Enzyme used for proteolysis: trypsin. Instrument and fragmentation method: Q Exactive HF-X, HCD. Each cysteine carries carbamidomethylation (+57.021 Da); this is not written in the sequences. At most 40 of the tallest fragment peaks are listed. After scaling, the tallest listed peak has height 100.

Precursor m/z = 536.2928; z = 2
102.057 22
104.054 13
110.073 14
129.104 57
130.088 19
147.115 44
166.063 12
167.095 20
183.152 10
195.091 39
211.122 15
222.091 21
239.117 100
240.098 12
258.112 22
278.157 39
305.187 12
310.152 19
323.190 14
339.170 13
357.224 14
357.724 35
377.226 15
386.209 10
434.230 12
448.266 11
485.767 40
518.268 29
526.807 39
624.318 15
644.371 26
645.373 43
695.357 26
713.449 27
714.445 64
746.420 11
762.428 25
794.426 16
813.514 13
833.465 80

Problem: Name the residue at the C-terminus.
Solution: Residue: lysine (K).

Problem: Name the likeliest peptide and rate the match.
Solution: THASNIAVMK
Estimated probability: 99%

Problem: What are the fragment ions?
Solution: 104.054 = M immonium; 110.073 = H immonium; 129.104 = y1-H2O; 130.088 = y1-NH3; 147.115 = y1; 211.122 = a2; 239.117 = b2; 278.157 = y2; 310.152 = b3; 377.226 = y3; 386.209 = internal ASNI; 448.266 = y4; 485.767 = y9 2+; 624.318 = b6; 695.357 = b7; 762.428 = y7; 794.426 = b8; 833.465 = y8